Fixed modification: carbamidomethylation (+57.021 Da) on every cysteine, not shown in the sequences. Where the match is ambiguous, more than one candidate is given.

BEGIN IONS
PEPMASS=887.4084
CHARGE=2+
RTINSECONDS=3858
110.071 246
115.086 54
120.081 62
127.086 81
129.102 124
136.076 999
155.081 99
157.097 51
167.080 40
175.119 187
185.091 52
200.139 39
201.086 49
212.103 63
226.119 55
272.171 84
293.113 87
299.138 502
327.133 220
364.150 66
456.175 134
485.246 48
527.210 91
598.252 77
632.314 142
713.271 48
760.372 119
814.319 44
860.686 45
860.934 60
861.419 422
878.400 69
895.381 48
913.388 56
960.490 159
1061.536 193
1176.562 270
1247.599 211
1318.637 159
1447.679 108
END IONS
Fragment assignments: 175.119 [y1 +R], 485.246 [y4 +D[Dehydrated]NV], 632.314 [y5 +F], 760.372 [y6 +Q], 861.419 [y7 +T], 960.490 [y8 +V], 1061.536 [y9 +T], 1176.562 [y10 +D], 1247.599 [y11 +A], 1318.637 [y12 +A], 1447.679 [y13 +E], 327.133 [b2 +YY], 456.175 [b3 +E], 527.210 [b4 +A], 598.252 [b5 +A], 713.271 [b6 +D], 814.319 [b7 +T], 913.388 [b8 +V], 895.381 [b8-H2O], 299.138 [a2], 878.400 [parent-H2O^2], 201.086 [int. EA], 293.113 [int. YE], 364.150 [int. YEA], 120.081 [Imm-F], 136.076 [Imm-Y]
Plausible peptides:
#1 YYEAADTVTQFD[Dehydrated]NVR - 85%
Formula: C79H112N20O27
Monoisotopic mass: 1772.8006 Da
Precursor error: +0.9 ppm
Share of listed intensity explained: 81%
Bond coverage: 11 of 14
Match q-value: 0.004
Protein match: SWI/SNF complex subunit SMARCC2 (SMARCC2, Q8TAQ2)
Organism: Homo sapiens
Measured neutral mass: 1772.802 Da
Order not shown by the fragments: D12-V14

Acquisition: The sample originates from Homo sapiens. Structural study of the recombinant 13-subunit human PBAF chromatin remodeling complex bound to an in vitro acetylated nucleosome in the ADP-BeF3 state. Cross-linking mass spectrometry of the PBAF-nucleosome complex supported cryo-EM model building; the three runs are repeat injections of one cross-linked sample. The enzyme used for digestion was trypsin. The spectra come from Q Exactive, and fragmentation was by HCD.